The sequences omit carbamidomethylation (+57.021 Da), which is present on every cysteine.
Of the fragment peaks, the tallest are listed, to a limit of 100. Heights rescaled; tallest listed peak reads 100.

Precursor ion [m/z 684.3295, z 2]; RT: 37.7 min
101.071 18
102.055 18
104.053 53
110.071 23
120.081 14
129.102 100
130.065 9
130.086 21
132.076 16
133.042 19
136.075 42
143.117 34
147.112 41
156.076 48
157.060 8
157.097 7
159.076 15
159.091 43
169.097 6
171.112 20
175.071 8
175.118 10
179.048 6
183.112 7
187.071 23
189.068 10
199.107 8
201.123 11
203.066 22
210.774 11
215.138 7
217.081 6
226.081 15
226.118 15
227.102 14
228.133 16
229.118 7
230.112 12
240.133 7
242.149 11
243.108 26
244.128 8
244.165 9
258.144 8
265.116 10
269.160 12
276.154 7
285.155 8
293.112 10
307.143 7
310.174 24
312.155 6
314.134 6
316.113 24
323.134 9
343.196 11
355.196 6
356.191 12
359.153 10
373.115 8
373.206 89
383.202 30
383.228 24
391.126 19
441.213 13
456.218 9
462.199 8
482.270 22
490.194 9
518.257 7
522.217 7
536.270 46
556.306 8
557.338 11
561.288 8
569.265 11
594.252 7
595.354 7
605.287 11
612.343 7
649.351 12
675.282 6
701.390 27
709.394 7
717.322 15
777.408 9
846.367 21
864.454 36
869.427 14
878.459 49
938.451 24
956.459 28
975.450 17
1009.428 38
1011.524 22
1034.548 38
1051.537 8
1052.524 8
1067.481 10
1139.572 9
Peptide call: SDMGVTQIYPEK
Confidence: almost certain
Modified residues: none | Formula: C59H94N14O21S | Theoretical neutral mass: 1366.6439 Da | Error: +0.4 ppm | Share of listed intensity explained: 37% | Source protein: Apoptosis-inducing factor 1, mitochondrial-like (LOC116299883, A0A6P8I7A9) | Protein positions: 342-353 | Residues the ladder does not order: S1-D2
Peak annotations: 129.102 [y1-H2O], 373.206 [y3], 104.053 [immonium M], 878.459 [y7], 536.270 [y4], 136.075 [immonium Y], 147.112 [y1], 1034.548 [y9], 203.066 [b2], 130.086 [y1-NH3], 391.126 [b4], 101.071 [immonium Q], 102.055 [immonium E], 649.351 [y5], 343.196 [internal TQI], 490.194 [b5], 777.408 [y6], 258.144 [y2-H2O], 373.115 [b4-H2O], 175.071 [a2], 462.199 [a5], 276.154 [y2], 518.257 [y4-H2O], 355.196 [y3-H2O]

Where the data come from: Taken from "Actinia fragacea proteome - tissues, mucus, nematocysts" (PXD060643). This one is from Actinia fragacea. Digestion of the proteins employed trypsin. The experiment used Q Exactive HF as its mass spectrometer.